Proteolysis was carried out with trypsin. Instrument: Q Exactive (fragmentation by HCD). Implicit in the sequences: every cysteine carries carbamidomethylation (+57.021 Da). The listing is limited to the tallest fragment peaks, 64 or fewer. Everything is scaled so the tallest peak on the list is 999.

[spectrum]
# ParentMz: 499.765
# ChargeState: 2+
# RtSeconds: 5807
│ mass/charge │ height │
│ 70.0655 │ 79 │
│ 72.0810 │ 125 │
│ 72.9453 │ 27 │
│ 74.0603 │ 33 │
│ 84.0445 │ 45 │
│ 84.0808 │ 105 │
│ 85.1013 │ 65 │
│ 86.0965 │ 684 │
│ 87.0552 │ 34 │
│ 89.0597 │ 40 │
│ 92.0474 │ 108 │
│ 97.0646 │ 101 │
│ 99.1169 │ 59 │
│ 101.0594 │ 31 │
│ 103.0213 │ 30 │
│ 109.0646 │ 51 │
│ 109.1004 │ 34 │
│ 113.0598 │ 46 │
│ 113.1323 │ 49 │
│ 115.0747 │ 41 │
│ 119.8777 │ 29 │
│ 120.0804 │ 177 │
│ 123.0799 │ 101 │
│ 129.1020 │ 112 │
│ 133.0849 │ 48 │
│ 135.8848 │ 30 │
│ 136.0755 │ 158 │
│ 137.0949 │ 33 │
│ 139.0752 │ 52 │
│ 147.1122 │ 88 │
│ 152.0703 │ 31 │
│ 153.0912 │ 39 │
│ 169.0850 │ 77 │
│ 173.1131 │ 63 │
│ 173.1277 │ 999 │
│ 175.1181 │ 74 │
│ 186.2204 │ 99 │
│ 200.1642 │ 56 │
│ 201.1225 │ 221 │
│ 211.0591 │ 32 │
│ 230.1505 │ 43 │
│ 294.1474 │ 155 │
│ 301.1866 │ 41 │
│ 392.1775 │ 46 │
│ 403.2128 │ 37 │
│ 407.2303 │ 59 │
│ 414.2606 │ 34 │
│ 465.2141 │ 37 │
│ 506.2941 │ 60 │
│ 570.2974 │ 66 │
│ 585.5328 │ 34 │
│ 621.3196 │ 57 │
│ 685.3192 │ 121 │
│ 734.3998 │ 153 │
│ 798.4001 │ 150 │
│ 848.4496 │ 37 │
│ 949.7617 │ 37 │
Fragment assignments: 147.1122 = y1 | 294.1474 = y2 | 407.2303 = y3 | 570.2974 = y4 | 685.3192 = y5 | 798.4001 = y6 | 201.1225 = b2 | 129.1020 = y1-H2O | 230.1505 = y2-CH4SO | 506.2941 = y4-CH4SO | 621.3196 = y5-CH4SO | 734.3998 = y6-CH4SO | 173.1277 = a2 | 392.1775 = internal LDY | 84.0808 = imm(K-NH3) | 86.0965 = imm(L/I) | 136.0755 = imm(Y)
Sequence: SLLDYLM(+15.99)K
Probability: 99%
Mods: oxidation on M7
Calculated monoisotopic mass: 997.5154 Da
Share of listed intensity explained: 60%
Precursor neutral mass: 997.515 Da
Order taken from the database: S1-L2